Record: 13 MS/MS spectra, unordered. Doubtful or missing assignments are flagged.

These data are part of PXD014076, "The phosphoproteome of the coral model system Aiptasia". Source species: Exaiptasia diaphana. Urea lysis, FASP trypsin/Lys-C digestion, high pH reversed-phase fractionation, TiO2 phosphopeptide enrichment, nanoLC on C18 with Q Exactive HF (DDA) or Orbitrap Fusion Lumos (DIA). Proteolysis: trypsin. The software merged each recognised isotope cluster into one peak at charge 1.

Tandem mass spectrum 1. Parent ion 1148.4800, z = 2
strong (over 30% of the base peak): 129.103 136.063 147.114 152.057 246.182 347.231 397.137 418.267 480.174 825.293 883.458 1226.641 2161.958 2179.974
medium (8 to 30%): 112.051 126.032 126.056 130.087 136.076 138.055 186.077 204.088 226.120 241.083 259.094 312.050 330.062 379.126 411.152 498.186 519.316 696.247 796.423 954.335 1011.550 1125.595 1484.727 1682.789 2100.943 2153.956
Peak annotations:
| m/z | ion |
|---|---|
| 147.114 | y1 |
| 246.182 | y2 |
| 347.231 | y3 |
| 418.267 | y4 |
| 519.316 | y5 |
| 796.423 | y7 |
| 883.458 | y8 |
| 1011.550 | y9 |
| 1125.595 | y10 |
| 1226.641 | y11 |
| 1484.727 | y13 |
| 129.103 | y1-H2O |
| 130.087 | y1-NH3 |
| 1682.789 | y15-H2O |
| 397.137 | b4-H3PO4 |
| 498.186 | b5-H3PO4 |
| 241.083 | internal EE-H2O |
| 259.094 | internal EE |
| 136.076 | imm. Y |
Ranked matches: {"(-17.03)-QDST(+79.97)TSEEETNKSNYTATVK": 0.35, "(-17.03)-QDSTT(+79.97)SEEETNKSNYTATVK": 0.25, "(-17.03)-QDSTTS(+79.97)EEETNKSNYTATVK": 0.20, "(-17.03)-QDS(+79.97)TTSEEETNKSNYTATVK": 0.20}
Same sequence; the site is what is uncertain.

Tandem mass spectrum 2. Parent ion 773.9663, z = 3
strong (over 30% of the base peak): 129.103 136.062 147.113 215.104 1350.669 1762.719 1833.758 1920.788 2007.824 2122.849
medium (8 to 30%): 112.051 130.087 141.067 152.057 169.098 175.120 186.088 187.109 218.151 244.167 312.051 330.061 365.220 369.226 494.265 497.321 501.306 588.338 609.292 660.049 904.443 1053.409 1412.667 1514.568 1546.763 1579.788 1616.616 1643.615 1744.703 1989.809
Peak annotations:
| m/z | ion |
|---|---|
| 147.113 | y1 |
| 218.151 | y2 |
| 365.220 | y3 |
| 494.265 | y4 |
| 609.292 | y5 |
| 1053.409 | y18++ |
| 215.104 | b2 |
| 129.103 | y1-H2O |
| 130.087 | y1-NH3 |
| 1762.719 | y15-H3PO4 |
| 1833.758 | y16-H3PO4 |
| 1920.788 | y17-H3PO4 |
| 2007.824 | y18-H3PO4 |
| 2122.849 | y19-H3PO4 |
| 187.109 | a2 |
Ranked matches: {"VDSSASEESRDEHS(+79.97)DDEFAK": 0.40, "VDSSASEES(+79.97)RDEHSDDEFAK": 0.20, "VDSS(+79.97)ASEESRDEHSDDEFAK": 0.15, "VDSSAS(+79.97)EESRDEHSDDEFAK": 0.15}
Same sequence; the site is what is uncertain.

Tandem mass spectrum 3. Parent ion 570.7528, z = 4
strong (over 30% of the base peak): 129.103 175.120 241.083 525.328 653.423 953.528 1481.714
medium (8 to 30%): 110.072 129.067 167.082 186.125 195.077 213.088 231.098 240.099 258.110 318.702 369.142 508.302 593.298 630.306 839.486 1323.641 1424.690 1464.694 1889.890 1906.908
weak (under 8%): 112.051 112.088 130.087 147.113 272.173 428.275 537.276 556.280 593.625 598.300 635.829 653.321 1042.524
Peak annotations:
| m/z | ion |
|---|---|
| 175.120 | y1 |
| 428.275 | y3 |
| 525.328 | y4 |
| 653.423 | y5 |
| 839.486 | y7 |
| 953.528 | y8 |
| 508.302 | y4-NH3 |
| 318.702 | y5-NH3++ |
| 598.300 | y11-NH3++ |
| 1323.641 | y12-H2O |
| 1424.690 | y13-H3PO4 |
| 1481.714 | y14-H3PO4 |
| 241.083 | b2-H2O |
| 369.142 | b3-H2O |
| 231.098 | a2 |
| 186.125 | internal GK |
| 240.099 | internal EQ-H2O |
| 258.110 | internal EQ |
| 112.088 | imm. R-NH3 |
Ranked matches: {"EEQEGKGT(+79.97)ESGDNADKPPRR": 0.45, "EEQEGKGTES(+79.97)GDNADKPPRR": 0.45}
Same sequence; the site is what is uncertain.

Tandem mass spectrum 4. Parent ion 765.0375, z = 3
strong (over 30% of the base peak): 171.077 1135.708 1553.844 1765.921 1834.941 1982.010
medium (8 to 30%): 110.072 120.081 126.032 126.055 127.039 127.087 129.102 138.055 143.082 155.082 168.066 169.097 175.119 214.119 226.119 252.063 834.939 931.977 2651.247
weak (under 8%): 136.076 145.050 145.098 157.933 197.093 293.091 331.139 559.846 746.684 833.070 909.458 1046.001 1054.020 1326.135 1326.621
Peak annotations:
| m/z | ion |
|---|---|
| 175.119 | y1 |
| 1135.708 | y9 |
| 1553.844 | y13 |
| 834.939 | y14++ |
| 1765.921 | y15 |
| 214.119 | b2 |
| 559.846 | y9-NH3++ |
| 1834.941 | y16-H3PO4 |
| 1982.010 | y17-H3PO4 |
| 197.093 | b2-NH3 |
| 226.119 | internal QP |
| 120.081 | imm. F |
Ranked matches: {"VNFS(+79.97)PDSSEDIRQPQKPLR": 0.90}

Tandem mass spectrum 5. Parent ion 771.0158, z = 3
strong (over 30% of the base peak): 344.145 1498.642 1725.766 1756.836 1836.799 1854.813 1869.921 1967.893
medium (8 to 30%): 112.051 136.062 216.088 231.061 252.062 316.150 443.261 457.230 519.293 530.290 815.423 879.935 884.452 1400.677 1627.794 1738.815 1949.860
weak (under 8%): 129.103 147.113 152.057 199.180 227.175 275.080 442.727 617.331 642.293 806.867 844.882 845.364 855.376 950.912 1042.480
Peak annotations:
| m/z | ion |
|---|---|
| 147.113 | y1 |
| 443.261 | y4 |
| 530.290 | y5 |
| 617.331 | y6 |
| 815.423 | y8 |
| 1498.642 | y14 |
| 1725.766 | y16 |
| 1854.813 | y17 |
| 1967.893 | y18 |
| 231.061 | b2 |
| 344.145 | b3 |
| 457.230 | b4 |
| 129.103 | y1-H2O |
| 884.452 | y9-H3PO4 |
| 442.727 | y9-H3PO4++ |
| 1400.677 | y14-H3PO4 |
| 1627.794 | y16-H3PO4 |
| 1756.836 | y17-H3PO4 |
| 1836.799 | y17-H2O |
| 1869.921 | y18-H3PO4 |
| 316.150 | a3 |
| 199.180 | internal LL-CO |
| 227.175 | internal LL |
Ranked matches: {"DDLLENLSEGDKS(+79.97)PTSSPAQK": 0.98}

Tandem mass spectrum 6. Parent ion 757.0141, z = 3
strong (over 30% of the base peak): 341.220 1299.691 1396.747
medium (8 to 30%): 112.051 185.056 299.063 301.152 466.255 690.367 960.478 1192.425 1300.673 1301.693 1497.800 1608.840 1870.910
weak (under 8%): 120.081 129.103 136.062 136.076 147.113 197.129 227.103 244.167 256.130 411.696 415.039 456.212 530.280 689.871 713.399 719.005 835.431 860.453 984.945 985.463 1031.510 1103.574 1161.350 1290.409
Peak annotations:
| m/z | ion |
|---|---|
| 147.113 | y1 |
| 244.167 | y2 |
| 341.220 | y3 |
| 860.453 | y7 |
| 1300.673 | y11 |
| 984.945 | y17++ |
| 301.152 | b3 |
| 129.103 | y1-H2O |
| 1870.910 | y17-H3PO4 |
| 185.056 | b2-NH3 |
| 120.081 | imm. F |
Ranked matches: {"SNVDSDS(+79.97)LAPEITFEKDPPK": 0.45, "SNVDS(+79.97)DSLAPEITFEKDPPK": 0.45}
Same sequence; the site is what is uncertain.

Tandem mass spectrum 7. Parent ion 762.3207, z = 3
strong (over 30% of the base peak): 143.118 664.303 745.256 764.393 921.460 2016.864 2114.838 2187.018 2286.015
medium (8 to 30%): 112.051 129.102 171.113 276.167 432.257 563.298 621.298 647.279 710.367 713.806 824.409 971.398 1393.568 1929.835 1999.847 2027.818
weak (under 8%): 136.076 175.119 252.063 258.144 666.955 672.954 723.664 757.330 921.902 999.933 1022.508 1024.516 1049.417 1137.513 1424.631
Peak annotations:
| m/z | ion |
|---|---|
| 175.119 | y1 |
| 432.257 | y4 |
| 563.298 | y5 |
| 710.367 | y6 |
| 824.409 | y7 |
| 921.460 | y8 |
| 1022.508 | y9 |
| 2027.818 | y18 |
| 2114.838 | y19 |
| 171.113 | b2 |
| 258.144 | b3 |
| 757.330 | b8 |
| 921.902 | y17-H3PO4++ |
| 1929.835 | y18-H3PO4 |
| 2016.864 | y19-H3PO4 |
| 1049.417 | y19-NH3++ |
| 143.118 | a2 |
Ranked matches: {"GISSSGMHHS(+79.97)DSTPNFMGLSR": 0.45, "GISSSGMHHSDS(+79.97)TPNFMGLSR": 0.40, "GISSS(+79.97)GMHHSDSTPNFMGLSR": 0.05, "GISSSGMHHSDST(+79.97)PNFMGLSR": 0.05}
Same sequence; the site is what is uncertain.

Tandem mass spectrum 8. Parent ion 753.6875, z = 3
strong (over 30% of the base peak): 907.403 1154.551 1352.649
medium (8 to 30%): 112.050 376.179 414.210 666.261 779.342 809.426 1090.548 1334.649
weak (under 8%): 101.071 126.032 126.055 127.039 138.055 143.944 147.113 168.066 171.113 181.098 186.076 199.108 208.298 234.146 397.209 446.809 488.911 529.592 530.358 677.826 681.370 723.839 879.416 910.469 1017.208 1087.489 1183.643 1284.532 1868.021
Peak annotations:
| m/z | ion |
|---|---|
| 147.113 | y1 |
| 234.146 | y2 |
| 397.209 | y3 |
| 199.108 | y3++ |
| 809.426 | y7 |
| 910.469 | y8 |
| 1154.551 | y10 |
| 1352.649 | y12 |
| 666.261 | b6 |
| 779.342 | b7 |
| 907.403 | b8 |
| 1090.548 | y10-CH4SO |
| 1334.649 | y12-H2O |
| 414.210 | b4-H3PO4 |
| 681.370 | b7-H3PO4 |
| 1087.489 | b10-H2O |
| 171.113 | internal GI |
| 101.071 | imm. Q |
Ranked matches: {"RSST(+79.97)PGIQPTPM(+15.99)TNANLYSK": 0.55, "RSS(+79.97)TPGIQPTPM(+15.99)TNANLYSK": 0.25, "RS(+79.97)STPGIQPTPM(+15.99)TNANLYSK": 0.20}
Same sequence; the site is what is uncertain.

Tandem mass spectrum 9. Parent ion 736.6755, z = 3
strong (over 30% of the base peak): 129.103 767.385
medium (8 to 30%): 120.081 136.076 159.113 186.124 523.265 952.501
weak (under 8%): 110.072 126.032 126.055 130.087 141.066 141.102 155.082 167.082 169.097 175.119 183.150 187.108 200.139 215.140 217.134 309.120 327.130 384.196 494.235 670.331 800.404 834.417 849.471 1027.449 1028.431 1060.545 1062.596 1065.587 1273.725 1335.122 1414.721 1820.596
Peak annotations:
| m/z | ion |
|---|---|
| 175.119 | y1 |
| 523.265 | y5 |
| 670.331 | y6 |
| 767.385 | y7 |
| 384.196 | y7++ |
| 952.501 | y9 |
| 1065.587 | y10 |
| 1414.721 | y13 |
| 834.417 | y16-H3PO4++ |
| 327.130 | b4-NH3 |
| 186.124 | internal GK |
| 120.081 | imm. F |
| 136.076 | imm. Y |
Ranked matches: {"QGGTVS(+79.97)PSGYELGKPFFSGGR": 0.85}

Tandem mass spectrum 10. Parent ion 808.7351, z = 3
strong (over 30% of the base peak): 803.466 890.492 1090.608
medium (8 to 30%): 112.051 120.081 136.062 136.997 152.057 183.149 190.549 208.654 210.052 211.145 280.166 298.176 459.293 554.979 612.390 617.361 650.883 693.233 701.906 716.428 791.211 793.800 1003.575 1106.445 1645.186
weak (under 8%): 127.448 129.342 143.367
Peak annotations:
| m/z | ion |
|---|---|
| 459.293 | y4 |
| 617.361 | y6 |
| 716.428 | y7 |
| 803.466 | y8 |
| 890.492 | y9 |
| 1003.575 | y10 |
| 1090.608 | y11 |
| 650.883 | y13++ |
| 1106.445 | b10-H2O |
| 183.149 | internal PL-CO |
| 211.145 | internal PL |
| 280.166 | internal PLS-H2O |
| 298.176 | internal PLS |
Ranked matches: {"ENSVSS(+79.97)PELTPLSLSSVSAIAQK": 0.50, "ENSVS(+79.97)SPELTPLSLSSVSAIAQK": 0.15, "ENS(+79.97)VSSPELTPLSLSSVSAIAQK": 0.15, "ENSVSSPELT(+79.97)PLSLSSVSAIAQK": 0.05}
Same sequence; the site is what is uncertain.

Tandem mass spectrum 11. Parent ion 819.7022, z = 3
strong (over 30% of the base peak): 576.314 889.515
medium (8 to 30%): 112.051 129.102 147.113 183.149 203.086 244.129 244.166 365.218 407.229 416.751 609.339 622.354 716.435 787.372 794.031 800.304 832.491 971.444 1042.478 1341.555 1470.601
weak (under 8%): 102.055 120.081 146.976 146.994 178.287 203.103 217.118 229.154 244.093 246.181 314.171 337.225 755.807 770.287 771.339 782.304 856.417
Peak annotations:
| m/z | ion |
|---|---|
| 147.113 | y1 |
| 246.181 | y2 |
| 622.354 | y6 |
| 832.491 | y8 |
| 416.751 | y8++ |
| 889.515 | y9 |
| 856.417 | b7 |
| 971.444 | b8 |
| 1042.478 | b9 |
| 129.102 | y1-H2O |
| 229.154 | y2-NH3 |
| 1341.555 | b12-H3PO4 |
| 1470.601 | b13-H3PO4 |
| 102.055 | imm. E |
| 120.081 | imm. F |
Ranked matches: {"LVREDENDAS(+79.97)DDEGPISFAAVK": 0.90}

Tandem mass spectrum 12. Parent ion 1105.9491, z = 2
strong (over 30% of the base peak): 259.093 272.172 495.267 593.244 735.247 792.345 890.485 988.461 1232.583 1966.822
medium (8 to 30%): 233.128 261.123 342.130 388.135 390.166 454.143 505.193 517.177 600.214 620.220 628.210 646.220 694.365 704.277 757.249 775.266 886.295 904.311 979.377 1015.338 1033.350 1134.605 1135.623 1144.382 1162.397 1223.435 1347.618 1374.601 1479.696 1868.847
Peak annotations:
| m/z | ion |
|---|---|
| 272.172 | y2 |
| 593.244 | y5 |
| 792.345 | y7 |
| 988.461 | y9 |
| 1232.583 | y11 |
| 1347.618 | y12 |
| 1966.822 | y17 |
| 342.130 | b3 |
| 505.193 | b4 |
| 1223.435 | b10 |
| 495.267 | y5-H3PO4 |
| 704.277 | y6-NH3 |
| 694.365 | y7-H3PO4 |
| 890.485 | y9-H3PO4 |
| 1134.605 | y11-H3PO4 |
| 1479.696 | y14-H3PO4 |
| 1868.847 | y17-H3PO4 |
| 233.128 | internal PY-CO |
| 261.123 | internal PY |
| 390.166 | internal EPY |
| 620.220 | internal PYEDD |
| 735.247 | internal PYEDDD |
Ranked matches: {"DEPYEDDDPFPVAQPGS(+79.97)PR": 0.99}

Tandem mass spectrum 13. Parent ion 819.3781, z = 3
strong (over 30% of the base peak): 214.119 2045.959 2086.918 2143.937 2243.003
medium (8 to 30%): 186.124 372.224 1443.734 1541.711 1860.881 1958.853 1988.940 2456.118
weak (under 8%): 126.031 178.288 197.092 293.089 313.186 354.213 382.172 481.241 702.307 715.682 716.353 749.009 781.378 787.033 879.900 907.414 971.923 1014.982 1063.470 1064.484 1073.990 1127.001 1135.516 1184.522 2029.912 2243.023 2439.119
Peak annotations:
| m/z | ion |
|---|---|
| 372.224 | y3 |
| 1541.711 | y14 |
| 1958.853 | y18 |
| 2029.912 | y19 |
| 2086.918 | y20 |
| 2143.937 | y21 |
| 2243.003 | y22 |
| 214.119 | b2 |
| 313.186 | b3 |
| 354.213 | y3-H2O |
| 1443.734 | y14-H3PO4 |
| 1860.881 | y18-H3PO4 |
| 1988.940 | y20-H3PO4 |
| 2045.959 | y21-H3PO4 |
| 1063.470 | y21-H2O++ |
| 197.092 | b2-NH3 |
| 481.241 | b6-NH3 |
| 186.124 | a2 |
| 2456.118 | parent |
Ranked matches: {"VNVGGASNTDGPSRGS(+79.97)GEYAKPQK": 0.45, "VNVGGASNTDGPS(+79.97)RGSGEYAKPQK": 0.30, "VNVGGASNTDGPSRGSGEY(+79.97)AKPQK": 0.15}
Same sequence; the site is what is uncertain.